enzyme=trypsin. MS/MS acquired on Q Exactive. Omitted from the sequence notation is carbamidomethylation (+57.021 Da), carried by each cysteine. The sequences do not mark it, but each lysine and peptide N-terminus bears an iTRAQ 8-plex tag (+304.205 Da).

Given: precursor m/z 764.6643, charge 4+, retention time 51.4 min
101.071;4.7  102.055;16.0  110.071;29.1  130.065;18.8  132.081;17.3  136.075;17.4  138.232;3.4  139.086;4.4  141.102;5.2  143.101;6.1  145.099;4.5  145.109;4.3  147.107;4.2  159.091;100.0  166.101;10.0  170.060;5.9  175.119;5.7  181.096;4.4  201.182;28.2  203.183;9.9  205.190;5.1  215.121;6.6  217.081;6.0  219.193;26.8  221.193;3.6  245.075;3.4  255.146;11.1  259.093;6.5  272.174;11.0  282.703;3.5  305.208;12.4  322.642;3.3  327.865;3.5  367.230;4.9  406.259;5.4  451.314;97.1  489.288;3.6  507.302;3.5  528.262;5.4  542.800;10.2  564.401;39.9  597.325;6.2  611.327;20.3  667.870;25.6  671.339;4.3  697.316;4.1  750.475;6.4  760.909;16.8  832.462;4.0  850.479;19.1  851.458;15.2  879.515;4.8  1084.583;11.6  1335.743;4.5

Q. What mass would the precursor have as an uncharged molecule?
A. 3054.628 Da, i.e. (m/z − 1.00728) × 4.

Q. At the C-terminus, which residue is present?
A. Lysine (K).

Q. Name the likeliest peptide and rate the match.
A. TTITEPHHIWPTLTDEEWIK
Confidence: 0.99

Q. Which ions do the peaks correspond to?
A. 451.314 is y1, 564.401 is y2, 282.703 is y2 2+, 750.475 is y3, 879.515 is y4, 406.259 is b1, 507.302 is b2, 850.479 is b5, 1084.583 is b7, 542.800 is b7 2+, 611.327 is b8 2+, 667.870 is b9 2+, 760.909 is b10 2+, 367.230 is y3-NH3 2+, 489.288 is b2-H2O, 832.462 is b5-H2O, 217.081 is TD internal, 245.075 is DE internal, 259.093 is EE internal, 528.262 is PTLTD internal, 671.339 is PHHIW internal, 102.055 is immonium E, 110.071 is immonium H, 159.091 is immonium W

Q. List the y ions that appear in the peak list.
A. y1, y2, y3 and y4.

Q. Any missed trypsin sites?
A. Zero.

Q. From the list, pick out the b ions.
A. b1, b2, b5, b7, b8, b9 and b10.

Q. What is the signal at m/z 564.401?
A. The annotation at m/z 564.401 is y2, which stands for the last 2 residues (IK), charge 1+.